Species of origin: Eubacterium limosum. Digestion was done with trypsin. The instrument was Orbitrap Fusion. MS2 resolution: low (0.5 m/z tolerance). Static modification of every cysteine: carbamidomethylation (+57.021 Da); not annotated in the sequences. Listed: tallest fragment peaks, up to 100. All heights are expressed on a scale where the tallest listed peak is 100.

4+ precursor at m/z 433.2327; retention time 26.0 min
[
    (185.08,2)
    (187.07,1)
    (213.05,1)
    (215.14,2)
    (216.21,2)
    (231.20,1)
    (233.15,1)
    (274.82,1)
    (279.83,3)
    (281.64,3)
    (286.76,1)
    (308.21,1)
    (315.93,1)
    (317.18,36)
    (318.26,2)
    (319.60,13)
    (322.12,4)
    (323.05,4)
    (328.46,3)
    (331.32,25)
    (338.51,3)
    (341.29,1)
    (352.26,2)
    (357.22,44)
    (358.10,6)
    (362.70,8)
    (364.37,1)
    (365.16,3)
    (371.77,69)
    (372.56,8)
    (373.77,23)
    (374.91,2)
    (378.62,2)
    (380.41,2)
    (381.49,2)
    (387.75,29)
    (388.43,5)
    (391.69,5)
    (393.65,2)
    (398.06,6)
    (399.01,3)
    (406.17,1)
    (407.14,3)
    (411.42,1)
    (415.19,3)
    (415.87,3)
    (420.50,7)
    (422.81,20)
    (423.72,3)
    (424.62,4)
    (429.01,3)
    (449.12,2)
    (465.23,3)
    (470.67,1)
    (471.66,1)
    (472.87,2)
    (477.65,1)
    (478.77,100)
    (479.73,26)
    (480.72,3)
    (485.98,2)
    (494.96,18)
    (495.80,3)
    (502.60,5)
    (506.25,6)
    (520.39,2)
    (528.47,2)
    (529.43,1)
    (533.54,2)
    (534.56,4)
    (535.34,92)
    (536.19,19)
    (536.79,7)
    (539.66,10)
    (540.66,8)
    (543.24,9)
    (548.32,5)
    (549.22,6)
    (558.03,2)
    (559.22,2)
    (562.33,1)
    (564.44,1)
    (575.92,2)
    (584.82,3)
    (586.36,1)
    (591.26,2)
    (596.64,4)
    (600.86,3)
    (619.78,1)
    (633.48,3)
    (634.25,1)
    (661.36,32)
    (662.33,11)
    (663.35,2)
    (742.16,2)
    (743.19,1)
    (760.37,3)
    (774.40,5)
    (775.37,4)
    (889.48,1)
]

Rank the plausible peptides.
LTHLPVIVDPSHGCGK
How sure: secure, 99%
Lower-ranked matches: none

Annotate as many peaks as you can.
371.77 y7^2
478.77 y9^2
319.60 y9^3
535.34 y10^2
357.22 y10^3
584.82 y11^2
422.81 y12^3
539.66 y15^3
215.14 b2
352.26 b3
465.23 b4
661.36 b6
331.32 b6^2
774.40 b7
387.75 b7^2
494.96 b9^2
543.24 b10^2
662.33 b6+i

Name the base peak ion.
At m/z 478.77 the ion is y9^2, which denotes the last 9 residues (VDPSHGCGK), charge 2+.

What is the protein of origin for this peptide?
Phospho-2-dehydro-3-deoxyheptonate aldolase (aroF_1, A0A6N3FU46), residues 210 to 225 (not unique: other genes encoding it, 1).

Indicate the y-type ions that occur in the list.
y7, y9, y10, y11, y12 and y15.